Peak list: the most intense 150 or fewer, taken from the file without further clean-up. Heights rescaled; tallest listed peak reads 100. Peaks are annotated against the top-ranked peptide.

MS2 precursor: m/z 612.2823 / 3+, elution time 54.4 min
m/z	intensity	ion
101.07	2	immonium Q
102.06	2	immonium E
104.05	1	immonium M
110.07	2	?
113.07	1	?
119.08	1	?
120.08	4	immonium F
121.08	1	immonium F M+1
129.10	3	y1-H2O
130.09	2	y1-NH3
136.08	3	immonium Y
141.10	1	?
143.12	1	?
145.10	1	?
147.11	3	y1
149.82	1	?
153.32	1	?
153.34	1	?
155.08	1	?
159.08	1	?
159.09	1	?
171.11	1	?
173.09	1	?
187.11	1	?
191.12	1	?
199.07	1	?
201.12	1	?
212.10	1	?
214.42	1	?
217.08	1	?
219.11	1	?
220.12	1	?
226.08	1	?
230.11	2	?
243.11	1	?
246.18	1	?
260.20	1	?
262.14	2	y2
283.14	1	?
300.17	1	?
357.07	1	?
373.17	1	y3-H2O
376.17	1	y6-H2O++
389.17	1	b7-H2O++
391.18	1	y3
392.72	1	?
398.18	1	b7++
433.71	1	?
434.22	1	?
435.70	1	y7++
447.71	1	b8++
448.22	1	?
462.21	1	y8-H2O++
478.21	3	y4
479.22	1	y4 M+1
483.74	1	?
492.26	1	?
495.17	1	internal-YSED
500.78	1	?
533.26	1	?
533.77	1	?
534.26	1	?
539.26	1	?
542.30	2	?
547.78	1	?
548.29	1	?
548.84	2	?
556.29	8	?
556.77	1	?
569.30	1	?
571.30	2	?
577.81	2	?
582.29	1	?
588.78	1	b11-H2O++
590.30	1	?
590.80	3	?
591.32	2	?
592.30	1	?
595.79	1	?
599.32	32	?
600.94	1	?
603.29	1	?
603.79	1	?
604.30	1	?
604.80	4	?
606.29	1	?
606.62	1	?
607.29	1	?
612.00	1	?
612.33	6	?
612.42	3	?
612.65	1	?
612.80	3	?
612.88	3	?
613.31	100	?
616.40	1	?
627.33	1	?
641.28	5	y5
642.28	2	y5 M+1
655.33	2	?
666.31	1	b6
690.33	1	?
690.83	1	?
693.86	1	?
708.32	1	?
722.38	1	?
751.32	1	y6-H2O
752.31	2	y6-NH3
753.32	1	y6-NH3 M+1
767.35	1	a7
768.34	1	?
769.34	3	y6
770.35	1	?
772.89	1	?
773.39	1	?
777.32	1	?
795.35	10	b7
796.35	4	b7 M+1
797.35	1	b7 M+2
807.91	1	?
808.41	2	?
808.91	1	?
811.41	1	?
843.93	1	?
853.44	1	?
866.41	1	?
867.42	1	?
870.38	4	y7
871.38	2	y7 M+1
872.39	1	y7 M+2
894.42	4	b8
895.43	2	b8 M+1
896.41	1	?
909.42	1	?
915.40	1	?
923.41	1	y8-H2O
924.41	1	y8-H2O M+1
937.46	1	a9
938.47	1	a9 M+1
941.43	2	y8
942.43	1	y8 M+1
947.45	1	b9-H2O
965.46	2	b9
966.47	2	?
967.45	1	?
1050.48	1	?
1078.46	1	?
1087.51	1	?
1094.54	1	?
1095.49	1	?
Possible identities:
1. SGMRFSEVATQYSEDK | 99%
Modifications: none
Calculated mass: 1833.8203 Da
Precursor error: +2.6 ppm
Matched intensity: 27%
Bond coverage: 10 of 15
Taxon: Mus musculus
Neutral mass: 1833.825 Da
Order not shown by the fragments: S1-S6

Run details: Sample: Mus musculus. Sample details: strain: C57BL/10J; extract: SDS lysate, MED FASP LysC and trypsin digest. The proteins were cleaved with trypsin. Acquisition: HCD on Q Exactive HF.